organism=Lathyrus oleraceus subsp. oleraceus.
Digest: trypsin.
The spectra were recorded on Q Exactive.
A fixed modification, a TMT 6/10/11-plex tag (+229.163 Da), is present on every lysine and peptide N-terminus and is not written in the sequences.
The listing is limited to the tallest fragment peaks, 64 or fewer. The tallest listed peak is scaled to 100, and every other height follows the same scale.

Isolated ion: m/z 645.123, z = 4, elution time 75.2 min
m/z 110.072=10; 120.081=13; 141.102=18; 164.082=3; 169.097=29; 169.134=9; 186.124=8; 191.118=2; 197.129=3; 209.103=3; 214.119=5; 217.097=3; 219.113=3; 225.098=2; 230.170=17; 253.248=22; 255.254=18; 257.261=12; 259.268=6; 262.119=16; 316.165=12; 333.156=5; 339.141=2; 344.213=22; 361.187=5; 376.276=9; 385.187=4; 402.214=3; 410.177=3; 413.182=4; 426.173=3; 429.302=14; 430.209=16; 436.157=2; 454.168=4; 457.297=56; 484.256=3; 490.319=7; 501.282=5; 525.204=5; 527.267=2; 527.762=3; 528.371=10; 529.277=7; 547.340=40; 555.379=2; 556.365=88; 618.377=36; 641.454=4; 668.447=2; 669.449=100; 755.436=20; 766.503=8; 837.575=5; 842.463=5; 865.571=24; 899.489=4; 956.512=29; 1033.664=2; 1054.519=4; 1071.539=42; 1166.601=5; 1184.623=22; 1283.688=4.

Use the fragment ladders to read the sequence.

From precursor m/z 645.123 and charge 4+, the neutral mass comes to 2576.463 Da.

y series, C-terminal residue first, counted from water plus a proton (19.018):
y1 376.276: +357.258 = K(+229.16)
y2 490.319: +114.043 = N
y3 547.340: +57.021 = G
y4 618.377: +71.037 = A
y5 755.436: +137.059 = H
y6 842.463: +87.027 = S
y7 899.489: +57.026 = G
y8 956.512: +57.023 = G
y9 1071.539: +115.027 = maybe D
y10 1184.623: +113.084 = L/I
y11 1283.688: +99.065 = V
Mass difference, last y ion to MH+: 1293.78 = a gap that this step does not resolve

b series (read from the N-terminus; start 1.007, a proton):
b1 344.213: +343.206 = N with the terminal +229.16
b2 457.297: +113.084 = L/I
b3 556.365: +99.068 = V
b4 669.449: +113.084 = L/I
b5 766.503: +97.054 = P
b6 865.571: +99.068 = V
b8 1033.664: +168.093 = a gap consistent with A + P

Between the cleavages of b 1033.664 and y 1283.688, by the precursor mass: 261.13 = a gap consistent with F + N

Putting the steps together: NLVLPV<168.093><261.13>VL<115.027>GGSHAGNK. This is not a full sequence. L stands for leucine or isoleucine, which have the same mass.

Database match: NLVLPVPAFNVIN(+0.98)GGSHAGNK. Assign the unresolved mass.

168.093 = PA (calculated 168.090)
261.13 = FN (calculated 261.111)
115.027 = N(+0.98) (calculated 115.027)
The whole peptide comes to 2576.448 Da, against 2576.463 measured.

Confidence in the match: 99%
Peak labels: 376.276 y(1) +K | 490.319 y(2) +N | 547.340 y(3) +G | 618.377 y(4) +A | 755.436 y(5) +H | 842.463 y(6) +S | 899.489 y(7) +G | 956.512 y(8) +G | 1071.539 y(9) +N(+0.98) | 1184.623 y(10) +I | 1283.688 y(11) +V | 344.213 b(1) +N | 457.297 b(2) +L | 556.365 b(3) +V | 669.449 b(4) +L | 766.503 b(5) +P | 865.571 b(6) +V | 1033.664 b(8) +PA | 1054.519 y(9)-NH3 | 527.267 y(9)-H2O++ | 527.762 y(9)-NH3++ | 1166.601 y(10)-H2O | 429.302 a(2) | 528.371 a(3) | 641.454 a(4) | 837.575 a(6) | 141.102 internal-PA-CO | 169.097 internal-PA | 169.134 internal-PV-CO | 186.124 internal-NV-CO | 191.118 internal-AF-CO | 197.129 internal-PV | 209.103 internal-HA | 214.119 internal-NV | 219.113 internal-AF | 225.098 internal-SH | 262.119 internal-FN | 316.165 internal-PAF | 333.156 internal-AFN | 339.141 internal-GGSH | 361.187 internal-FNV | 430.209 internal-PAFN | 529.277 internal-PAFNV | 110.072 immonium H | 120.081 immonium F | 230.170 tag ion